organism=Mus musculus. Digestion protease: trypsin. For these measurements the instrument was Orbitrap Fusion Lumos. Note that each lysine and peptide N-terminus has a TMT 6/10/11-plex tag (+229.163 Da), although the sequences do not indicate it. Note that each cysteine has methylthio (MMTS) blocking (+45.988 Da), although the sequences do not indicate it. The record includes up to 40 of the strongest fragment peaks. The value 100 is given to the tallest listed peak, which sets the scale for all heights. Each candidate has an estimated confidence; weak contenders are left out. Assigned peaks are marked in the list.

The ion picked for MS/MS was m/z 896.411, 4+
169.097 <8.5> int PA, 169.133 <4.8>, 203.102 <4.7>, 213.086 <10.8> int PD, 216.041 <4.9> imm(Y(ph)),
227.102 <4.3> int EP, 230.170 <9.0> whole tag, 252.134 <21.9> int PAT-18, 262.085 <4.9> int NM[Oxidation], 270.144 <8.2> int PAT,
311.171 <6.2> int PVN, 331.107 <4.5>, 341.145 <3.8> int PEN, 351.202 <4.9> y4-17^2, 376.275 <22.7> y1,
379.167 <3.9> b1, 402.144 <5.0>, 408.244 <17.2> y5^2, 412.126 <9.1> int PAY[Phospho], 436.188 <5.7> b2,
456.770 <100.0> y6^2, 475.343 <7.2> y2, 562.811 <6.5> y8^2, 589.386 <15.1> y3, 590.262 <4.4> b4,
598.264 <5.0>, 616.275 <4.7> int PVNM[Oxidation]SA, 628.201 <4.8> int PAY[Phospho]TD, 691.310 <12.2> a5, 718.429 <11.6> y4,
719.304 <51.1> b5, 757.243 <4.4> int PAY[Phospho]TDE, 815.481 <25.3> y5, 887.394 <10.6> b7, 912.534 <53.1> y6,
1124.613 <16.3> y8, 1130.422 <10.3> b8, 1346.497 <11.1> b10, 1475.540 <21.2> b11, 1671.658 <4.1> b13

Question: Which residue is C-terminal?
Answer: Lysine, K.

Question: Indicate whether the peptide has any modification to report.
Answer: Yes. On the peptide: phosphorylation on Y8 and oxidation on M15.

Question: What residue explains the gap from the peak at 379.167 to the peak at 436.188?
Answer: Here the gap is 57.021, a match for glycine (G) with its residue mass of 57.021.

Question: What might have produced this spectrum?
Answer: CGPGEPAY[Phospho]TDEPVNM[Oxidation]SAPATVPDPPENVK
Estimated confidence: confident
Could also be: none close

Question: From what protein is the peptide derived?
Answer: Titin (Ttn, A2ASS6), residues 15356 to 15384.